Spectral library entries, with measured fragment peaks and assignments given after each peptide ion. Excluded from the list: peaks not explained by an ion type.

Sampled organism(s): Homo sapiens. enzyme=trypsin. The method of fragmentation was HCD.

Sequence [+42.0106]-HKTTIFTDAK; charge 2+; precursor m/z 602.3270
(110.072 67) (Imm-H)
(120.082 18) (Imm-F)
(129.103 42) (y(1)-18)
(130.087 17) (y(1)-17)
(147.114 24) (y(1))
(201.126 9) (y(2)-17)
(218.151 69) (y(2))
(308.174 96) (b(2))
(409.223 11) (b(3))
(434.228 14) (y(4))
(581.295 14) (y(5))
(593.316 39) (prec-18^2+)
(605.342 15) (b(5)-18)
(623.353 41) (b(5))
(896.480 100) (y(8))
(986.504 39) (b(8))
Confidence: 98%